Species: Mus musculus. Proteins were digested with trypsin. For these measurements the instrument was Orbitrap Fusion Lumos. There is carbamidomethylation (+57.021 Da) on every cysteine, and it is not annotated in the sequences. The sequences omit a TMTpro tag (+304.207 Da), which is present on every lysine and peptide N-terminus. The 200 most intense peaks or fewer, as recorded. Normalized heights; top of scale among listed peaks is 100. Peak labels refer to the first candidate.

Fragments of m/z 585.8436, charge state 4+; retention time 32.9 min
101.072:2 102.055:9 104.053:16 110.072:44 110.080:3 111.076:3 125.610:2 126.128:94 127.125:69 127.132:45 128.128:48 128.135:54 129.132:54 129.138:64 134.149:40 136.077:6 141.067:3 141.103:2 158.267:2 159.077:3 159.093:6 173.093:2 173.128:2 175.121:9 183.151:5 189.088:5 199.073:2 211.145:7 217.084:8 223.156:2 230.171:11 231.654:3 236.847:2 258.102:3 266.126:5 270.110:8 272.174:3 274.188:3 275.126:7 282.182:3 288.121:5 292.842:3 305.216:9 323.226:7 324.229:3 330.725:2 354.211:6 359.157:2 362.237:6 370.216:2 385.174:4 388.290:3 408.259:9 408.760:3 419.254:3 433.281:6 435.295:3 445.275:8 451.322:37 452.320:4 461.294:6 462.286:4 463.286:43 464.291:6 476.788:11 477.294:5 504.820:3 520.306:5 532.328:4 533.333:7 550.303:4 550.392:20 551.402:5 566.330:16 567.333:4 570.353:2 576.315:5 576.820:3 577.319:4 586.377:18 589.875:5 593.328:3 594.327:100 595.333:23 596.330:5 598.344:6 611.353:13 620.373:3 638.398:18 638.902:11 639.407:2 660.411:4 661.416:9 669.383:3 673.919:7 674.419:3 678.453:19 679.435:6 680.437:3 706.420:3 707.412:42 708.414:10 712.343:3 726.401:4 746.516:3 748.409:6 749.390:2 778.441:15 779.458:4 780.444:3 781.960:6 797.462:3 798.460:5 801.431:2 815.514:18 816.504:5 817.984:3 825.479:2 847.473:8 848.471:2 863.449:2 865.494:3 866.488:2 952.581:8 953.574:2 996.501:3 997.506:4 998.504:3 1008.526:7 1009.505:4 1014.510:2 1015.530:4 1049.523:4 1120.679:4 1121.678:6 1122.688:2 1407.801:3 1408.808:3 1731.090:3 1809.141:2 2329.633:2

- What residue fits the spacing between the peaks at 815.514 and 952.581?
  That is a gap of 137.067, so it matches histidine (H) (residue mass 137.059).

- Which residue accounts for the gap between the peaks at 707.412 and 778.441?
  They sit 71.029 apart, and that matches alanine (A) (residue mass 71.037).

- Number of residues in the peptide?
  Residue count: 16.

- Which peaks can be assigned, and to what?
  451.322 = y1, 550.392 = y2, 678.453 = y3, 815.514 = y4, 408.259 = y4++, 952.581 = y5, 476.788 = y5++, 533.333 = y6++, 589.875 = y7++, 638.398 = y8++, 673.919 = y9++, 781.960 = y11++, 362.237 = b1, 463.286 = b2, 594.327 = b3, 707.412 = b4, 778.441 = b5, 865.494 = b6, 661.416 = y3-NH3, 445.275 = b2-H2O, 576.315 = b3-H2O, 847.473 = b6-H2O, 435.295 = a2, 566.330 = a3, 141.067 = int(AS-H2O), 159.077 = int(AS), 183.151 = int(PL-CO), 189.088 = int(SE-CO), 199.073 = int(SE-H2O), 211.145 = int(PL), 217.084 = int(SE), 266.126 = int(HQ), 270.110 = int(ASE-H2O), 275.126 = int(HH), 282.182 = int(APL), 288.121 = int(ASE), 324.229 = int(PLL), 359.157 = int(ASEA), 385.174 = int(SEAP), 101.072 = Q immonium, 102.055 = E immonium, 104.053 = M immonium, 110.072 = H immonium, 305.216 = whole tag, 126.128 = tag reporter, 127.125 = tag reporter, 127.132 = tag reporter, 128.128 = tag reporter, 128.135 = tag reporter, 129.132 = tag reporter, 129.138 = tag reporter, 134.149 = tag reporter, 111.076 = H immonium isotope, 408.760 = y4++ isotope, 464.291 = b2 isotope, 477.294 = y5++ isotope, 567.333 = a3 isotope, 595.333 = b3 isotope, 638.902 = y8++ isotope, 639.407 = y8++ 2nd isotope, 674.419 = y9++ isotope, 708.414 = b4 isotope, 848.471 = b6-H2O isotope

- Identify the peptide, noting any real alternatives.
  GTMIASEAPLLHHQVK
Confidence: 99%

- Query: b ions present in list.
  b1, b2, b3, b4, b5 and b6.

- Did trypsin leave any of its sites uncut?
  No missed cleavages.

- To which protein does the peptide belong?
  Large ribosomal subunit protein uL24m (Mrpl24, Q9CQ06), residues 106 to 121.

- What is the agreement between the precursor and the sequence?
  Calculation gives m/z 585.8393, hence an error of +7.4 ppm.